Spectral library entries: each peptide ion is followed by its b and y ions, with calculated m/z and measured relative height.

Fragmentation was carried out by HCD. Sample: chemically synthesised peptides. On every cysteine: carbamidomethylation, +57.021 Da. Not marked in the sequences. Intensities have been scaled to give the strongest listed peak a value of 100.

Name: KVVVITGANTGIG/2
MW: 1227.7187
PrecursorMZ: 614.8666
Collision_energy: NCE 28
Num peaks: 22
189.123 20 y2+
228.171 3 b2+
246.145 4 y3+
327.239 11 b3+
347.193 5 y4+
384.753 1 b8++
426.307 18 b4+
441.774 2 b9++
461.235 2 y5+
492.298 12 b10++
520.809 13 b11++
539.392 29 b5+
577.351 3 b12++
589.294 2 y7+
640.439 10 b6+
690.342 10 y8+
697.461 4 b7+
768.498 12 b8+
803.426 5 y9+
882.541 13 b9+
983.588 11 b10+
1040.610 100 b11+

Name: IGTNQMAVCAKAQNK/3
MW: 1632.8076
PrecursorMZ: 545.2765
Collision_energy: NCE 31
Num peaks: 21
147.113 20 y1+
171.113 25 b2+
261.156 15 y2+
272.160 4 b3+
386.203 4 b4+
410.211 27 y7++
459.745 24 y8++
460.251 28 y4+
495.263 43 y9++
514.262 5 b5+
560.784 43 y10++
588.346 18 y5+
624.813 23 y11++
659.383 21 y6+
681.834 35 y12++
732.358 21 y13++
760.869 100 y14++
819.414 58 y7+
918.483 34 y8+
989.520 41 y9+
1120.560 23 y10+

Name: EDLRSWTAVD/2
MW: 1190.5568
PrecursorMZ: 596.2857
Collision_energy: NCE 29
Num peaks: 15
134.045 7 y1+
233.113 31 y2+
245.077 3 b2+
304.150 2 y3+
405.198 1 y4+
444.714 6 b7++
480.233 6 b8++
514.262 3 b4+
601.294 2 b5+
787.373 7 b6+
834.410 2 y7+
888.421 15 b7+
947.495 2 y8+
959.458 100 b8+
1058.526 5 b9+

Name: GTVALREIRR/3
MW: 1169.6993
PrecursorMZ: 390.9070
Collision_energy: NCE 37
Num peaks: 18
159.076 18 b2+
166.114 1 y2++
175.119 100 y1+
222.656 62 y3++
258.145 2 b3+
287.177 2 y4++
329.182 2 b4+
331.220 2 y2+
365.228 2 y5++
421.770 4 y6++
442.266 3 b5+
444.304 4 y3+
457.288 48 y7++
498.801 22 b9++
506.822 29 y8++
573.347 4 y4+
598.367 11 b6+
727.410 4 b7+

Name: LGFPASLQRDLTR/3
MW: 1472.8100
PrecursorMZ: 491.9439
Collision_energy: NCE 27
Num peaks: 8
171.113 4 b2+
318.181 2 b3+
389.251 2 y3+
494.780 4 y8++
530.299 9 y9++
578.825 100 y10++
652.359 13 y11++
680.870 39 y12++

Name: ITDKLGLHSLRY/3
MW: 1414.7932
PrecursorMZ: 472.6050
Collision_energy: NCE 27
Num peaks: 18
182.081 32 y1+
215.139 7 b2+
338.182 10 y2+
423.235 4 y7++
439.758 2 b8++
451.266 3 y3+
458.261 6 b4+
479.777 8 y8++
538.298 19 y4+
543.825 21 y9++
601.338 49 y10++
628.366 4 b6+
651.862 100 y11++
675.357 12 y5+
741.451 2 b7+
788.441 3 y6+
845.463 16 y7+
958.547 10 y8+

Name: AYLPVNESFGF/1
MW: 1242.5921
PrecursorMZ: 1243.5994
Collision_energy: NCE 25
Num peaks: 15
235.108 4 b2+
348.192 5 b3+
370.176 2 y3+
445.245 3 b4+
457.208 3 y4+
544.313 4 b5+
586.251 1 y5+
658.356 5 b6+
700.294 12 y6+
787.398 19 b7+
874.430 9 b8+
896.415 100 y8+
1009.499 20 y9+
1021.499 8 b9+
1078.520 5 b10+

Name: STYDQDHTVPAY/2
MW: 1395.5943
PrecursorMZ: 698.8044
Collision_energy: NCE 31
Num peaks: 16
182.081 19 y1+
189.087 11 b2+
253.118 12 y2+
350.171 100 y3+
467.177 1 b4+
474.688 2 b8++
524.223 1 b9++
572.749 2 b10++
687.346 1 y6+
710.263 2 b6+
847.322 8 b7+
948.369 25 b8+
1045.458 5 y9+
1047.438 41 b9+
1208.522 5 y10+
1215.528 8 b11+

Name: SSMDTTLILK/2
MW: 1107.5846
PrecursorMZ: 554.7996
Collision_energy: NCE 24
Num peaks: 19
147.113 11 y1+
175.071 45 b2+
260.197 16 y2+
306.112 3 b3+
373.281 9 y3+
421.139 11 b4+
467.768 45 y8++
486.365 5 y4+
511.284 11 y9++
522.186 3 b5+
587.413 14 y5+
623.234 1 b6+
688.460 36 y6+
736.318 3 b7+
803.487 100 y7+
849.402 4 b8+
934.528 86 y8+
962.486 2 b9+
1021.560 6 y9+

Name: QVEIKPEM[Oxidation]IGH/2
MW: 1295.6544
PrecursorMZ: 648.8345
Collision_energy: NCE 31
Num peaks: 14
156.077 100 y1+
213.098 47 y2+
228.134 25 b2+
326.182 13 y3+
357.177 37 b3+
414.208 12 y7++
470.261 8 b4+
470.750 7 y8++
473.218 7 y4+
535.271 7 y9++
699.313 64 y6+
827.408 33 y7+
940.492 20 y8+
1069.535 24 y9+

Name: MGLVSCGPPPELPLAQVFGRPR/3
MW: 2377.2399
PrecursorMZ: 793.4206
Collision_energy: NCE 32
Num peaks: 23
175.119 1 y1+
189.069 24 b2+
272.172 5 y2+
302.153 51 b3+
401.222 5 b4+
488.254 2 b5+
570.835 5 y10++
627.378 9 y11++
632.363 1 y5+
705.306 1 b7+
740.425 13 y13++
788.952 29 y14++
837.478 54 y15++
865.989 66 y16++
930.527 1 y8+
946.004 39 y17++
989.520 100 y18++
1039.054 14 y19++
1124.107 1 y21++
1140.664 6 y10+
1253.748 2 y11+
1479.843 3 y13+
1576.896 2 y14+

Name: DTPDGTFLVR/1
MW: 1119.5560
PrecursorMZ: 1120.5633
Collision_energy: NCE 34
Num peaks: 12
175.119 22 y1+
274.187 2 y2+
387.271 2 y3+
534.340 2 y4+
587.231 3 b6+
692.409 100 y6+
734.299 2 b7+
807.436 3 y7+
847.383 3 b8+
904.489 5 y8+
946.452 1 b9+
1005.536 44 y9+

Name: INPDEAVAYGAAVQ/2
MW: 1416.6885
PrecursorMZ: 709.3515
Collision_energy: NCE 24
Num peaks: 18
147.076 100 y1+
228.134 15 b2+
246.145 31 y2+
317.182 9 y3+
445.241 19 y5+
569.257 5 b5+
608.304 18 y6+
640.294 10 b6+
679.341 25 y7+
739.362 19 b7+
778.409 3 y8+
810.399 12 b8+
849.446 3 y9+
973.463 12 b9+
1030.484 5 b10+
1172.558 17 b12+
1190.569 4 y12+
1271.627 17 b13+